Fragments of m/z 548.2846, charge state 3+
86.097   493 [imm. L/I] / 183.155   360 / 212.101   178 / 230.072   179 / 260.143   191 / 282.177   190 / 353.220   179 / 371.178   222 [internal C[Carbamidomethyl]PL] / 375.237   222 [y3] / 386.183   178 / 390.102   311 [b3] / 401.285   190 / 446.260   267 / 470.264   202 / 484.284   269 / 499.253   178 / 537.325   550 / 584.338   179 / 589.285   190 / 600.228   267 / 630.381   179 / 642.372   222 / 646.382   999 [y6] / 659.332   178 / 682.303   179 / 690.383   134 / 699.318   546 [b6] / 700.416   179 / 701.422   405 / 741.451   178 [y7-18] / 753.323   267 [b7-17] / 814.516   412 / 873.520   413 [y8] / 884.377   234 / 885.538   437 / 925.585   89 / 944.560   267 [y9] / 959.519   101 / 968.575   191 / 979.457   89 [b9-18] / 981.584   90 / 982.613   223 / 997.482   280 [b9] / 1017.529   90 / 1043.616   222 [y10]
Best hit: DNC[Carbamidomethyl]PLVANLVTASLR (prob. 99%)
Chemical formula: C69H119N21O23S | Calculated monoisotopic mass: 1641.8508 Da | Precursor error: -11.5 ppm | Share of listed intensity explained: 39% | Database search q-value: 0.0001 | Protein match: DNA polymerase delta catalytic subunit (POLD1, P28340) | Organism: Homo sapiens | Order not fixed by the main ion series: D1-C3, P4-L5, N8-L9, V10-A12, S13-R15

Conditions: The analysed material came from Homo sapiens. Tryptic digest of 4 µg cell lysate injected directly onto a 2 m, 100 µm i.d. monolithic silica C18 capillary column; 8 h gradient at 500 nL/min; TripleTOF 5600. Conditions of this sample: strain: 201B7 induced pluripotent stem cell line (passage 32); material: cell lysate tryptic digest. The peptides result from digestion with trypsin. Recorded on TripleTOF 5600.